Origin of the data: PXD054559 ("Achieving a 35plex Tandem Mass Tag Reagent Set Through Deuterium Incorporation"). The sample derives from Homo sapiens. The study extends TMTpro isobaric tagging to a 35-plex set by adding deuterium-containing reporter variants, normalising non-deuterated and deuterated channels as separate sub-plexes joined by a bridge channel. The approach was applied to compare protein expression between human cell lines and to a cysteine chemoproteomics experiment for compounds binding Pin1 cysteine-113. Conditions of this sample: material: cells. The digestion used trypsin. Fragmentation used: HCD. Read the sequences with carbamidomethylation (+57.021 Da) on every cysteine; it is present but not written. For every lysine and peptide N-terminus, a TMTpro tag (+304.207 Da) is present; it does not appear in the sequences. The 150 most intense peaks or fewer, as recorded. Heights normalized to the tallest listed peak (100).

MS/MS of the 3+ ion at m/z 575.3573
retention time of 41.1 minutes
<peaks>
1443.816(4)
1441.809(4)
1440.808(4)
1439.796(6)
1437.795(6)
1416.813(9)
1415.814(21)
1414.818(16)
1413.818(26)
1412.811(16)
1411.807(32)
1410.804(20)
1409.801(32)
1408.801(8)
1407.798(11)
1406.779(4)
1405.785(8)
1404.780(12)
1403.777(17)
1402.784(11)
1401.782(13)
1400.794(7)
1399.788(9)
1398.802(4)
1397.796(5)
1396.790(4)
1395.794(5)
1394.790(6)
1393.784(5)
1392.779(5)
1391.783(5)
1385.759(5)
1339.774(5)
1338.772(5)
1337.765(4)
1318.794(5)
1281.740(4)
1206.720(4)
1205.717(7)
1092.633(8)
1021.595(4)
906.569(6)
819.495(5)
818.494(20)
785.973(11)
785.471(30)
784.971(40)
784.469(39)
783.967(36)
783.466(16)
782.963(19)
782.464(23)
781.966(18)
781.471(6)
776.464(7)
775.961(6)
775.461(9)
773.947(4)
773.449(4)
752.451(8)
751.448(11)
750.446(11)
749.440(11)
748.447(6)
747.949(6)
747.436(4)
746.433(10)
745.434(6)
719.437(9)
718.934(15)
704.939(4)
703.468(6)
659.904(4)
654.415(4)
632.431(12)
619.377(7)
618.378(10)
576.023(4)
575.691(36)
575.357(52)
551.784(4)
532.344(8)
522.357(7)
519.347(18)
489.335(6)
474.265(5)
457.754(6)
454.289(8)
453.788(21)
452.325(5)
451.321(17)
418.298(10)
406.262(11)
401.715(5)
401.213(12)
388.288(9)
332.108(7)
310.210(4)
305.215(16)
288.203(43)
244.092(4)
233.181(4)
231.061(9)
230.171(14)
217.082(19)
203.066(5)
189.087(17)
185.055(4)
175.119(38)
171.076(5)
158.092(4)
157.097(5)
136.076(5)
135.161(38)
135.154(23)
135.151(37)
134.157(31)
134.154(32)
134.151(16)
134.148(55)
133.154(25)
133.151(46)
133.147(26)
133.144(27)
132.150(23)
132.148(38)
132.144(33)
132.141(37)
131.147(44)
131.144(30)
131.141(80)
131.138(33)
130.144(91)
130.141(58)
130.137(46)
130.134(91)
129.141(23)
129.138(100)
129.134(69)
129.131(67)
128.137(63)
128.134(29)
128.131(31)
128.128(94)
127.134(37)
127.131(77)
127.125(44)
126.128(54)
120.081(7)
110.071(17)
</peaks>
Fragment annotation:
m/z 129.138: tag reporter
m/z 128.128: tag reporter
m/z 130.134: tag reporter
m/z 130.144: tag reporter
m/z 131.141: tag reporter
m/z 127.131: tag reporter
m/z 129.134: tag reporter
m/z 129.131: tag reporter
m/z 128.137: tag reporter
m/z 130.141: tag reporter
m/z 134.148: tag reporter
m/z 126.128: tag reporter
m/z 575.357: prec^3
m/z 133.151: tag reporter
m/z 130.137: tag reporter
m/z 131.147: tag reporter
m/z 127.125: tag reporter
m/z 288.203: y2
m/z 132.148: tag reporter
m/z 175.119: y1
m/z 135.161: tag reporter
m/z 132.141: tag reporter
m/z 135.151: tag reporter
m/z 127.134: tag reporter
m/z 575.691: prec^3 iso1
m/z 131.138: tag reporter
m/z 132.144: tag reporter
m/z 134.154: tag reporter
m/z 128.131: tag reporter
m/z 134.157: tag reporter
m/z 131.144: tag reporter
m/z 128.134: tag reporter
m/z 133.144: tag reporter
m/z 133.147: tag reporter
m/z 133.154: tag reporter
m/z 132.150: tag reporter
m/z 129.141: tag reporter
m/z 135.154: tag reporter
m/z 453.788: y5^2
m/z 818.494: b5
m/z 519.347: b2
m/z 134.151: tag reporter
m/z 305.215: intact tag
m/z 718.934: b8^2
m/z 632.431: b3
m/z 406.262: b1
m/z 719.437: b8^2 iso1
m/z 1092.633: y7
m/z 454.289: y5^2 iso1
m/z 619.377: int ADK
m/z 1205.717: y8
m/z 703.468: b4
m/z 906.569: y5
m/z 1318.794: y9
m/z 474.265: y4
m/z 819.495: b5 iso1
m/z 659.904: y9^2
m/z 1021.595: y6
m/z 1206.720: y8 iso1
m/z 576.023: prec^3 iso2
m/z 654.415: b7^2
m/z 158.092: y1-NH3
Putative peptide: TLLADKGEIR [secure]
Modifications: only the fixed ones | Monoisotopic mass: 1723.0489 Da | Neutral mass: 1723.050 Da